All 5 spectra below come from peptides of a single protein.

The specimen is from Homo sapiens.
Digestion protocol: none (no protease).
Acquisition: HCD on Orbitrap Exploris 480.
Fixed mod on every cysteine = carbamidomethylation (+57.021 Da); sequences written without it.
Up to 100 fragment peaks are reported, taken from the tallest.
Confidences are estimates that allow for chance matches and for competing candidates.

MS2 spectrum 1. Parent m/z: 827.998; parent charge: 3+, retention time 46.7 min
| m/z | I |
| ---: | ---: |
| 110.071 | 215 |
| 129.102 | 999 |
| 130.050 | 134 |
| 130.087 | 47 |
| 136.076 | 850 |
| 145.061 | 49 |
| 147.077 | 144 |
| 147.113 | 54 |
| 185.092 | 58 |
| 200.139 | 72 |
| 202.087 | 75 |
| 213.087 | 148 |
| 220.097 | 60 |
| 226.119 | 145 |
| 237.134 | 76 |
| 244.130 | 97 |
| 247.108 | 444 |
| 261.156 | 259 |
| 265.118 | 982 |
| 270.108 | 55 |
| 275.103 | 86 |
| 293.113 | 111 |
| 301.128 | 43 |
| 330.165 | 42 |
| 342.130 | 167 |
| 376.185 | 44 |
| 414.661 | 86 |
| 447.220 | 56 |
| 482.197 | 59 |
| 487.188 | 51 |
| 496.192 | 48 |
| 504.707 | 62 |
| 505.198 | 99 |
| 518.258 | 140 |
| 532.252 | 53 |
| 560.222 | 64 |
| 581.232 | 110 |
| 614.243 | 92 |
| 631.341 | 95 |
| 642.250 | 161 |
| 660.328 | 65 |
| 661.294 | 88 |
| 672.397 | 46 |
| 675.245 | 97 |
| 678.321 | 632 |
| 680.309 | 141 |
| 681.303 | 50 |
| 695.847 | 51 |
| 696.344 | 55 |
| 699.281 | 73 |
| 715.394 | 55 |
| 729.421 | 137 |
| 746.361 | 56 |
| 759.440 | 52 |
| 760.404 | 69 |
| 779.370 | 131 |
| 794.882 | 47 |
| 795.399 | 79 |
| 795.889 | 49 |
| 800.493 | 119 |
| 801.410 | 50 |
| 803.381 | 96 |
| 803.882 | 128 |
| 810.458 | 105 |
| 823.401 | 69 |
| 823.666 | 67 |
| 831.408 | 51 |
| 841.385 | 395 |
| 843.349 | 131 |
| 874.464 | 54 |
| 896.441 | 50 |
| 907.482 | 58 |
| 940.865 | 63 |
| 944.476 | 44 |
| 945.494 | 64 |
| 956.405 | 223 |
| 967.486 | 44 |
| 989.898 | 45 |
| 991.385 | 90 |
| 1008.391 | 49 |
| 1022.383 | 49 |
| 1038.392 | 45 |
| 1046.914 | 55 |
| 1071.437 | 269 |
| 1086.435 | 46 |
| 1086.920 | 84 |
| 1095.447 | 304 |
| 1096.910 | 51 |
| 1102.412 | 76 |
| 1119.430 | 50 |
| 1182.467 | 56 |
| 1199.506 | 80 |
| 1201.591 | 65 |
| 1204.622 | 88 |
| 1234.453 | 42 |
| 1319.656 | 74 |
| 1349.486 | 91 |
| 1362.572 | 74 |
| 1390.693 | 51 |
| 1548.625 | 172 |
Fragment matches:
110.071 immonium H
130.050 y1-NH3
136.076 immonium Y
147.077 y1
185.092 internal PD-CO
213.087 internal PD
265.118 a2
275.103 b2-H2O
293.113 b2
301.128 internal YH
342.130 internal PDE
487.188 b4-H2O
496.192 b8 2+
505.198 b4
532.252 internal DYPR
642.250 b10 2+
661.294 y5-NH3
678.321 y5
841.385 y6
843.349 y13 2+
956.405 y7
991.385 b8
1038.392 y16-NH3 2+
1046.914 y16 2+
1071.437 y8
1086.435 y17-H2O 2+
1086.920 b17 2+
1095.447 y17 2+
1102.412 b9-H2O
1182.467 y9-NH3
1199.506 y9
1362.572 y10
1548.625 y12
Possible sequences:
1. EYPDEYHGEYQDDYPRDYQ (confidence 0.99)

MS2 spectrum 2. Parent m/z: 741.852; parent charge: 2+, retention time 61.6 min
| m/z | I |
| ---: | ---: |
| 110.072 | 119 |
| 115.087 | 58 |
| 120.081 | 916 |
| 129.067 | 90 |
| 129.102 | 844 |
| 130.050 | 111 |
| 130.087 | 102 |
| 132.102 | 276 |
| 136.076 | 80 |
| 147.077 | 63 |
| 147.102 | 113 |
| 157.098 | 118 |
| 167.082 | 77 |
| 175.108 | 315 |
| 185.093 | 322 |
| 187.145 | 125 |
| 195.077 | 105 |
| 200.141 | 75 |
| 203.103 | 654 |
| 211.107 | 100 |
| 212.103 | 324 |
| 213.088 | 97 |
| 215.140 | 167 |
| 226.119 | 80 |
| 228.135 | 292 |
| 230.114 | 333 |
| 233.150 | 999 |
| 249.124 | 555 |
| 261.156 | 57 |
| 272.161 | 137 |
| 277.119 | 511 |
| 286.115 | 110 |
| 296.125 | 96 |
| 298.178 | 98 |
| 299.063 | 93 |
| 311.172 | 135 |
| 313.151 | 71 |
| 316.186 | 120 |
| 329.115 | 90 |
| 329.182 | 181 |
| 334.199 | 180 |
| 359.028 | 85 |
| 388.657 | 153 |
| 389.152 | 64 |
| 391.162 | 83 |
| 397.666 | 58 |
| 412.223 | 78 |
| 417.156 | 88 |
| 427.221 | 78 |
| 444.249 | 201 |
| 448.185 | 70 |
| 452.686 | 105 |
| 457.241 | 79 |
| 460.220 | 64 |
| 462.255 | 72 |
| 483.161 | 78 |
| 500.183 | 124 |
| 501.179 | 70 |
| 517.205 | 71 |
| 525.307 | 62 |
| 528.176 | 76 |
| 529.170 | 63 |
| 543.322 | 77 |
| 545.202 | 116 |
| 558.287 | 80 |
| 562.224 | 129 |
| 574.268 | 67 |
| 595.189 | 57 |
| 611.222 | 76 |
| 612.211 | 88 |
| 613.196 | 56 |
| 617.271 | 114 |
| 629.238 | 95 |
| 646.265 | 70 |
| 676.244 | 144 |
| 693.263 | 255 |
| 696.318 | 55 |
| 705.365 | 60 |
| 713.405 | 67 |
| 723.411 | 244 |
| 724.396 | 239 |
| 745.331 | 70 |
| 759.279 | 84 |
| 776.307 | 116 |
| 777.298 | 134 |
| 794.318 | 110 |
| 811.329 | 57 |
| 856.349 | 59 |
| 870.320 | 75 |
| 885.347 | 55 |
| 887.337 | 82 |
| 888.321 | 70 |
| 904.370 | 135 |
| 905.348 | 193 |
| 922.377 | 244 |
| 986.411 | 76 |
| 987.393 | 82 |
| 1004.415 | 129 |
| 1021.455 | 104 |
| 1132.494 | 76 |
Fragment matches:
120.081 immonium F
132.102 y1
175.108 internal TT-CO
185.093 internal TT-H2O
200.141 internal QV-CO
203.103 internal TT
212.103 internal TQ-H2O
215.140 y2-H2O
228.135 internal QV
230.114 internal TQ
233.150 y2
249.124 a2
277.119 b2
286.115 internal NGN
311.172 internal TQV-H2O
316.186 y3-H2O
329.182 internal TQV
334.199 y3
391.162 b3
417.156 internal NGNM
444.249 y4-H2O
448.185 b4
457.241 internal TQVQ
460.220 internal MTQV
462.255 y4
543.322 y5-H2O
545.202 b5-NH3
562.224 b5
676.244 b6-NH3
693.263 b6
776.307 b7-H2O
777.298 b7-NH3
794.318 b7
904.370 b8-H2O
905.348 b8-NH3
922.377 b8
1004.415 b9-NH3
1021.455 b9
1132.494 b10-NH3
Possible sequences:
1. FENGNMTQVQTTL (confidence 0.99)

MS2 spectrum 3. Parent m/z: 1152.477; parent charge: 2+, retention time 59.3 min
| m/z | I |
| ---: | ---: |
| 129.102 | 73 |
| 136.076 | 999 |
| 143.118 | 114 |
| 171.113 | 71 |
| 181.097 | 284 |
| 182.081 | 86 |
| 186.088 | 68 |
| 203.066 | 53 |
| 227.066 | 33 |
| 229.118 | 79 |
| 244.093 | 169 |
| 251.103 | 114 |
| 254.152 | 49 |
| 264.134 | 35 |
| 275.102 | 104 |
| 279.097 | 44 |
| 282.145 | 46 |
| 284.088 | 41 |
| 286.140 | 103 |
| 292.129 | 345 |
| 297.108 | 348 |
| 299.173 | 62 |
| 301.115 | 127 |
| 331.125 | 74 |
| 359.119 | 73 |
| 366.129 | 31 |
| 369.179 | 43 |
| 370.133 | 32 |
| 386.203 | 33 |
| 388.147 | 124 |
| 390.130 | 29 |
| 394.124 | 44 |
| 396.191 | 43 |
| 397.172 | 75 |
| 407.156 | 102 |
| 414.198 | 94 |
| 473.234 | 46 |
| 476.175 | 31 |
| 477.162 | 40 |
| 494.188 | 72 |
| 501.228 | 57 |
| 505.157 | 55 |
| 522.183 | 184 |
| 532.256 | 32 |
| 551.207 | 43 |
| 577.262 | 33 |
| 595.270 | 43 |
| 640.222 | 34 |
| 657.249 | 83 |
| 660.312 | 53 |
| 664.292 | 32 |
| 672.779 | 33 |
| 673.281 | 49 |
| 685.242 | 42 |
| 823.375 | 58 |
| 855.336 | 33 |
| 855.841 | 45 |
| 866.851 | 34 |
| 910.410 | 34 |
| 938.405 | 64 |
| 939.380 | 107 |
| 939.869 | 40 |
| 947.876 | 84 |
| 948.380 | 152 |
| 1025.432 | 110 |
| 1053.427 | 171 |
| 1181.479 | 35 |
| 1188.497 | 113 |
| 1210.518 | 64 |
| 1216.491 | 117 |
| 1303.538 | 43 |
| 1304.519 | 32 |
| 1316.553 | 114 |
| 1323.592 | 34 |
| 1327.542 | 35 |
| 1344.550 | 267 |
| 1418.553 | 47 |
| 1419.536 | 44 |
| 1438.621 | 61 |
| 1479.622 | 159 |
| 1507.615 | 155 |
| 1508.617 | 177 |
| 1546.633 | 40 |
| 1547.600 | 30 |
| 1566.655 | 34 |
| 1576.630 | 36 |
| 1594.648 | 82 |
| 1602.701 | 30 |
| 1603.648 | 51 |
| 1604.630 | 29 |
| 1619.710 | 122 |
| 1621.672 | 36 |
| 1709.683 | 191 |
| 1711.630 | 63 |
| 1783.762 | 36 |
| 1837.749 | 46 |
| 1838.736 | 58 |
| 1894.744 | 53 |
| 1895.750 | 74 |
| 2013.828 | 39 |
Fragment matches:
136.076 immonium Y
143.118 internal GI-CO
171.113 internal GI
182.081 y1
186.088 internal QG
203.066 internal SD
229.118 internal ID
244.093 internal QD
251.103 internal YS
264.134 a2
275.102 b2-NH3
279.097 y2-H2O
286.140 internal GID
292.129 b2
297.108 y2
299.173 internal QGI
301.115 internal DQG
331.125 internal SDQ
359.119 internal QDD
366.129 internal YSD
388.147 internal SDQG
390.130 b3-NH3
394.124 internal DDY
407.156 b3
414.198 internal DQGI
494.188 a4
505.157 b4-NH3
522.183 b4
577.262 y5-H2O
595.270 y5
657.249 a5
660.312 internal PRDYQ
672.779 b10 2+
673.281 b10 2+ M+1
685.242 b5
823.375 internal PRDYQY
855.336 b13 2+
855.841 b13 2+ M+1
910.410 a7
938.405 b7
947.876 b15 2+
948.380 b15 2+ M+1
1025.432 a8
1053.427 b8
1188.497 a9
1216.491 b9
1316.553 a10
1344.550 b10
1479.622 a11
1507.615 b11
1508.617 b11 M+1
1566.655 a12
1576.630 b12-H2O
1594.648 b12
1619.710 y13
1709.683 b13
1894.744 b15
1895.750 b15 M+1
Possible sequences:
1. YQDDYPRDYQYSDQGIDY (confidence 0.99)

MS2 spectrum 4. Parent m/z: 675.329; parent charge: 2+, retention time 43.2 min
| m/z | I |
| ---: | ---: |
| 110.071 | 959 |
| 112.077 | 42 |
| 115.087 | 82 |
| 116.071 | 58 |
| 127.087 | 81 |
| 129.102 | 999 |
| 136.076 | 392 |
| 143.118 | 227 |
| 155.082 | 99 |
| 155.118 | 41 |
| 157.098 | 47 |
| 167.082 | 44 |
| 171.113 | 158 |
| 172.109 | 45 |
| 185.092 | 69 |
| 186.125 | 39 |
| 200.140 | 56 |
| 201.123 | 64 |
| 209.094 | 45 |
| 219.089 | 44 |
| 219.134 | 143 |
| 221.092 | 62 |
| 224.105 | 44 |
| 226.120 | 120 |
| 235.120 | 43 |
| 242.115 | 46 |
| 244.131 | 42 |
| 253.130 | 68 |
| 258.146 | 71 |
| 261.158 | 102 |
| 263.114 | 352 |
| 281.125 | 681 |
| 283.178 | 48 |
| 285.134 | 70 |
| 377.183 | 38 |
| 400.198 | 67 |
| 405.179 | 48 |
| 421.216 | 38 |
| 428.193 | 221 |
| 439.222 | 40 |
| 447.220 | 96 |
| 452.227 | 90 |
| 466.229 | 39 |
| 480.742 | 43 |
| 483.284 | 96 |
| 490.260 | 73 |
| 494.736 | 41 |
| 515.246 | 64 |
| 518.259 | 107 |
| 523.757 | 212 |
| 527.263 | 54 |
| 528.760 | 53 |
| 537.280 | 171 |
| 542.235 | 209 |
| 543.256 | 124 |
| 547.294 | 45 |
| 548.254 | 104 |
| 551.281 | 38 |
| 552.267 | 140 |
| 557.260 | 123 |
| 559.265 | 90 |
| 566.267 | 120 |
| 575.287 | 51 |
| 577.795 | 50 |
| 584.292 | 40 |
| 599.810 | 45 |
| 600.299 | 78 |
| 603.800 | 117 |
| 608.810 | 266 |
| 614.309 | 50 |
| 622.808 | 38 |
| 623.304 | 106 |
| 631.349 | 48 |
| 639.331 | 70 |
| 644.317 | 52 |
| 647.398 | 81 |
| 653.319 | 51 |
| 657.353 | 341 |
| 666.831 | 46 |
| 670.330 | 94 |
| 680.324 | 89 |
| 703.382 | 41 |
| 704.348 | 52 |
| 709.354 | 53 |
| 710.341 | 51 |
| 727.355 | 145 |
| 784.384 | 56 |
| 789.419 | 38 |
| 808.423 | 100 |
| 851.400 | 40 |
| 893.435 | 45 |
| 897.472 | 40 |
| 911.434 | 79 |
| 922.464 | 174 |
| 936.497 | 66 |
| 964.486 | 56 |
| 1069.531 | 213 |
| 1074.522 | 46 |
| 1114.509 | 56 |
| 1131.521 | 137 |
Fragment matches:
110.071 immonium H
116.071 a1
127.087 internal GP-CO
136.076 immonium Y
143.118 internal GL-CO
155.082 internal GP
157.098 internal PS-CO
167.082 internal PS-H2O
171.113 internal GL
185.092 internal PS
186.125 internal KG
201.123 y2-H2O
219.134 y2
221.092 internal YG
224.105 internal GPS-H2O
242.115 internal GPS
253.130 a2
258.146 y3-H2O
263.114 b2-H2O
281.125 b2
283.178 internal KGP
285.134 internal HF
400.198 a3
405.179 internal GPSY
428.193 b3
439.222 y4
447.220 b8-H2O 2+
518.259 internal PSYGL
542.235 b4
557.260 b10-H2O 2+
566.267 b10 2+
603.800 y11 2+
622.808 b11 2+
623.304 y6
670.330 b5
680.324 y7
727.355 b6
808.423 y8
893.435 b8-H2O
911.434 b8
922.464 y9
1069.531 y10
1131.521 b10
Possible sequences:
1. [Acetyl]-THFNKGPSYGLS (confidence 0.99)

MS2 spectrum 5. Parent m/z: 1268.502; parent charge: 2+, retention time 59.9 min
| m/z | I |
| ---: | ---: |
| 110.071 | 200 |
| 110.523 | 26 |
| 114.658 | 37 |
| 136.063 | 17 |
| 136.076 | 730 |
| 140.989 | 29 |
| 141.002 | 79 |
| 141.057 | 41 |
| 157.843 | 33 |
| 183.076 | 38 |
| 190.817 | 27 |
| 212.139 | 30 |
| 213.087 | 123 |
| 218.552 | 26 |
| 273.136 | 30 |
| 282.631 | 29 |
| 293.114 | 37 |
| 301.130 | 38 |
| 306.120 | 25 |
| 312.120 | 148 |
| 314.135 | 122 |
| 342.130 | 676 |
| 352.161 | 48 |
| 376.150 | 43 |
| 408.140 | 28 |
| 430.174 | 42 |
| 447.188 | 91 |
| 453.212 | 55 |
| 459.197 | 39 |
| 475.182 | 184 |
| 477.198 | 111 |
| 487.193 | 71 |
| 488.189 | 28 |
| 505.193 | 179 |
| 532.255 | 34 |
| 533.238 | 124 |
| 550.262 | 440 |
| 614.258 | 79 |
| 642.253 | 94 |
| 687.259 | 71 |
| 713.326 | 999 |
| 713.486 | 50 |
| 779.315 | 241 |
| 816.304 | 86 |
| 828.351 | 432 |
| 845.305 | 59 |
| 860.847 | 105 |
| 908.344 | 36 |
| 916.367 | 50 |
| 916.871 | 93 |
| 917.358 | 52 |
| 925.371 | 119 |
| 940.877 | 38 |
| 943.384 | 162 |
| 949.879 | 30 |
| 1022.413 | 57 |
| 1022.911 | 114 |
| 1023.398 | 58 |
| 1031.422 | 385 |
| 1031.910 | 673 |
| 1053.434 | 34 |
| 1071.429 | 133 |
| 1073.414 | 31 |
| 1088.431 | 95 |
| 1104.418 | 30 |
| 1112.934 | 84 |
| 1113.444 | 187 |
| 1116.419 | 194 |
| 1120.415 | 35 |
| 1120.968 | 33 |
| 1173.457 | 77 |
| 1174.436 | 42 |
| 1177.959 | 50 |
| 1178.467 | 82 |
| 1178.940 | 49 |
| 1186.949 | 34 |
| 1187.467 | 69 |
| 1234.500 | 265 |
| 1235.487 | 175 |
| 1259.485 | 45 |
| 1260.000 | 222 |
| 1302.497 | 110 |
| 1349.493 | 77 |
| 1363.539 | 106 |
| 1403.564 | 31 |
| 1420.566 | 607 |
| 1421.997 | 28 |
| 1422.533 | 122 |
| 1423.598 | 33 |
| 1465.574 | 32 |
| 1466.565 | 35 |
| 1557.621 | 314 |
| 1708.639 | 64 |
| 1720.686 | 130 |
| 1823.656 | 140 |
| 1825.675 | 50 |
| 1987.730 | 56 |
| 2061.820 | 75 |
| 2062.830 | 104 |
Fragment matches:
110.071 immonium H
136.076 immonium Y
183.076 b2
213.087 internal PD
273.136 internal YH-CO
293.114 internal EY
301.130 internal YH
312.120 b3
342.130 internal PDE
376.150 internal YPD
408.140 internal DEY
430.174 internal EYH
447.188 a4
453.212 y3
475.182 b4
487.193 internal EYHG
505.193 internal EYPD
532.255 y4-H2O
533.238 y4-NH3
550.262 y4
642.253 internal PDEYH
687.259 b6
713.326 y5
779.315 y12 2+
816.304 b7
828.351 y6
860.847 y13 2+
916.367 y14-H2O 2+
916.871 y14-H2O 2+ M+1
925.371 y14 2+
943.384 y7
1022.413 y16-H2O 2+
1022.911 y16-NH3 2+
1031.422 y16 2+
1053.434 y8-H2O
1071.429 y8
1088.431 a9
1104.418 y17-NH3 2+
1112.934 y17 2+
1113.444 y17 2+ M+1
1116.419 b9
1173.457 b10
1177.959 b19 2+
1178.467 b19 2+ M+1
1234.500 y9
1259.485 precursor-H2O 2+
1260.000 precursor-NH3 2+
1302.497 b11
1363.539 y10
1420.566 y11
1465.574 b12
1466.565 b12 M+1
1557.621 y12
1708.639 b14
1720.686 y13
1823.656 b15
2061.820 y16
2062.830 y16 M+1
Possible sequences:
1. [Gln->pyro-Glu]-QAEYPDEYHGEYQDDYPRDY (confidence 0.99)

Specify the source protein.
Calponin-3 (CNN3, Q15417).

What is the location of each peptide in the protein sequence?
THFNKGPSYGLS (2-13), FENGNMTQVQTTL (110-122), QAEYPDEYHGEYQDDYPRDY (301-320), EYPDEYHGEYQDDYPRDYQ (303-321), YQDDYPRDYQYSDQGIDY (312-329).

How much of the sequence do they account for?
Residue count: 54 covered of 329 total (16%).